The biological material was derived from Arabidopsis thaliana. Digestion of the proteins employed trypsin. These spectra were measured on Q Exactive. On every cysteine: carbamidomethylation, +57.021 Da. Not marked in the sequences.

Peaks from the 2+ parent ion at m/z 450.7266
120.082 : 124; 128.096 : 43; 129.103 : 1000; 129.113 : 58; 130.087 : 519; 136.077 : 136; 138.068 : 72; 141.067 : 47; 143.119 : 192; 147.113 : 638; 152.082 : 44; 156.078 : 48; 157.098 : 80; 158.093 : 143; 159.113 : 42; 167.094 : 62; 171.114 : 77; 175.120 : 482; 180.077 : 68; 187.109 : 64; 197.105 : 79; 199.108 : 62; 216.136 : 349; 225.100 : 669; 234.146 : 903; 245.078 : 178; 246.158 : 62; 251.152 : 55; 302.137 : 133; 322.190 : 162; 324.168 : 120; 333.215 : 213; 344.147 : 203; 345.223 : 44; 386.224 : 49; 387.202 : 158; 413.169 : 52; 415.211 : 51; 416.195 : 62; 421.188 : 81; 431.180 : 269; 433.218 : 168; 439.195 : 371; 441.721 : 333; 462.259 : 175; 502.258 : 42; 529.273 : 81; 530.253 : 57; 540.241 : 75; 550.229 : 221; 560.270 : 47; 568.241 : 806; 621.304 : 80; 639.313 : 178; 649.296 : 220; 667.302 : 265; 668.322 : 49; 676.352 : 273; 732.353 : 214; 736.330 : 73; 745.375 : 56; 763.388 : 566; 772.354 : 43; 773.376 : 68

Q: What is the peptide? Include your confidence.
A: HSVDEVSK - 99%

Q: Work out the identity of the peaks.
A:
y(1)-18: 129.103
y(1)-17: 130.087
y(1): 147.113
internal SV-28: 159.113
internal SV: 187.109
a(2): 197.105
y(2)-18: 216.136
b(2): 225.100
y(2): 234.146
internal DE: 245.078
internal SVD: 302.137
b(3): 324.168
y(3): 333.215
internal VDE: 344.147
b(4)-18: 421.188
internal SVDE: 431.180
b(4): 439.195
precursor-18^2: 441.721
y(4): 462.259
a(5): 540.241
b(5)-18: 550.229
b(5): 568.241
a(6): 639.313
b(6)-18: 649.296
b(6): 667.302
y(6): 676.352
b(7)-18: 736.330
y(7)-18: 745.375
y(7): 763.388